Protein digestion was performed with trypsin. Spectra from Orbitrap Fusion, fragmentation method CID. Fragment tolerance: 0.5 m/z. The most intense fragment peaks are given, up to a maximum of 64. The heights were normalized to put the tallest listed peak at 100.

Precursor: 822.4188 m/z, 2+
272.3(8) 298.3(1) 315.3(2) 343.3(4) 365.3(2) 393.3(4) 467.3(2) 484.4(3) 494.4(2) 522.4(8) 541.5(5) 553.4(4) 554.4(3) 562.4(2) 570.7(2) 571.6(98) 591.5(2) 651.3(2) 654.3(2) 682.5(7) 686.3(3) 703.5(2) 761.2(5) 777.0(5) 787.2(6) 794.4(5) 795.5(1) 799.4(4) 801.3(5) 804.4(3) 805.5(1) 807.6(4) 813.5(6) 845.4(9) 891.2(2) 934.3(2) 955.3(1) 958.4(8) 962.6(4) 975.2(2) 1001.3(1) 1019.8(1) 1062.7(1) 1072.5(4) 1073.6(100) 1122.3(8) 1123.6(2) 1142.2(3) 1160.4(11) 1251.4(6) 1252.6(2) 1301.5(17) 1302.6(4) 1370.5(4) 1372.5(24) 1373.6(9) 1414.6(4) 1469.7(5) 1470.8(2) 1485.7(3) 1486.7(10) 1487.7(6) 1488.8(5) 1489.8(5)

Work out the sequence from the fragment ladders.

Precursor m/z = 822.4188, charge = 2+, neutral mass = 1642.823 Da.

Here is the y series, read from the C-terminus and starting from water plus a proton (19.018):
y ion 484.4: +465.4 = residues not identified by this step
y ion 571.6: +87.2 = S
y ion 686.3: +114.7 = D
y ion 799.4: +113.1 = L/I
y ion 962.6: +163.2 = Y
y ion 1122.3: +159.7 = C(+57.02)
Spacing between the final y ion and MH+: 521.5 = possibly E + Y, after taking off the terminal +229.16 (order not shown)

The b-ion series, read from the N-terminus, with a start of 1.007 (one proton):
b1 393.3: +392.3 = Y with the terminal +229.16
b2 522.4: +129.1 = E
b3 682.5: +160.1 = C(+57.02)
b4 845.4: +162.9 = Y
b5 958.4: +113.0 = L/I
b6 1073.6: +115.2 = D
b7 1160.4: +86.8 = S
b9 1370.5: +210.1 = possibly L/I + P (order not shown)
b10 1469.7: +99.2 = V
Between the last b ion and the whole peptide (MH+ - H2O): 156.1 = R

Putting the steps together: [TMT6plex]-YEC[Carbamidomethyl]YLDS<210.1>VR. This is not a full sequence. L is written for L/I.

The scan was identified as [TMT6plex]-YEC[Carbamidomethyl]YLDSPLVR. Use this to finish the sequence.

210.1 Da is PL, whose residues add up to 210.137.
Total: 1642.823 Da calculated, 1642.823 Da from the precursor.

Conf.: confident, 99%
Annotated peaks: b1 at 393.3, y4 at 484.4, a2 at 494.4, b2 at 522.4, y5-H2O at 553.4, y5 at 571.6, a3 at 654.3, b3 at 682.5, y6 at 686.3, y7 at 799.4, p-H2O^2 at 813.5, b4 at 845.4, b5 at 958.4, y8 at 962.6, b6 at 1073.6, y9 at 1122.3, b7 at 1160.4, b9 at 1370.5, b10 at 1469.7, b10+i at 1470.8